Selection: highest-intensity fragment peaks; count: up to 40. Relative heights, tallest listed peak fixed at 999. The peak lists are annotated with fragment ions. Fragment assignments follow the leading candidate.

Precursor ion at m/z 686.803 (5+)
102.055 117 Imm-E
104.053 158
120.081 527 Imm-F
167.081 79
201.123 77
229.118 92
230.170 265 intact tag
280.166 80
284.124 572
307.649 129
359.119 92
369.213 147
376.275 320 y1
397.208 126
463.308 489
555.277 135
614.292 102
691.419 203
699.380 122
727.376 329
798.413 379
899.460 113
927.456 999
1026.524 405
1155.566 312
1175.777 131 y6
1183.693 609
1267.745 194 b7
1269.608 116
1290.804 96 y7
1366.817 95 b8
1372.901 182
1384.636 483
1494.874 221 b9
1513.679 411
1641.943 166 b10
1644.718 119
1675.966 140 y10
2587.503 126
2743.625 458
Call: [TMT6plex]-FASFIDK[TMT6plex]VQFLEQQN[Deamidated]K[TMT6plex]VLETK[TMT6plex]
Match confidence: probable
Alternative assignments: nothing close
Modifications: a TMT 6/10/11-plex tag on the N-terminus, a TMT 6/10/11-plex tag on K7, deamidation on N15, a TMT 6/10/11-plex tag on K16 and a TMT 6/10/11-plex tag on K21
Explained intensity: 23%
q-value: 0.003
Taxon: Homo sapiens
Order not shown by the fragments: F1-K7, E12-Q14, K16-T20

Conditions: The biological source of the sample is Homo sapiens. The sample: material: esophageal biopsy; multiplexed: Barrett's esophagus, paired adjacent normal and non-Barrett's control biopsies. Cleaved with trypsin. Measurements were performed with Q Exactive HF-X as the instrument. Where isotope peaks gave a fragment's charge, it was converted to its singly charged m/z.